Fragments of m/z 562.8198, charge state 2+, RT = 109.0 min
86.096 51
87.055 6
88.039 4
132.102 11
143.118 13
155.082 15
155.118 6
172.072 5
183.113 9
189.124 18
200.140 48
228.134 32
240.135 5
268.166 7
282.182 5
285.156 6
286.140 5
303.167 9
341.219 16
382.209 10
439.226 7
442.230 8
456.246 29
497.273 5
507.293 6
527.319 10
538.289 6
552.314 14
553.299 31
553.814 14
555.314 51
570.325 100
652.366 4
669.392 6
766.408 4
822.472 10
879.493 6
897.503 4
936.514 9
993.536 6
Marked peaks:
- 570.325: y6
- 555.314: b5
- 86.096: immonium L/I
- 200.140: a2
- 228.134: b2
- 553.299: y6-17
- 456.246: b4
- 189.124: y2
- 341.219: b3
- 155.082: int(PG)
- 553.814: precursor-18^2+
- 132.102: y1
- 382.209: int(PGLN)
- 822.472: b8
- 527.319: a5
- 936.514: b9
- 303.167: y3
- 268.166: int(PGL)
- 879.493: y9-18
- 87.055: a1
- 538.289: b5-17
- 669.392: y7
- 285.156: y3-18
- 993.536: b10
- 172.072: int(NG)
- 286.140: y3-17
- 766.408: y8-18
- 88.039: immonium D
- 897.503: y9
- 652.366: b6
Shortlist: {"NLLDVPGLNGL": 0.99}
Chemical formula: C50H85N13O16; Theoretical neutral mass: 1123.6237 Da; Precursor mass error: +1.2 ppm; Backbone bonds with an ion: 8 of 10; Protein: Extended synaptotagmin-2 (ESYT2, A0FGR8); Position in protein: 336-346

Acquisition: Origin (species): Homo sapiens. Proteolytic digestion was not part of the sample preparation. Mass spectrometer Orbitrap Fusion, fragmentation HCD.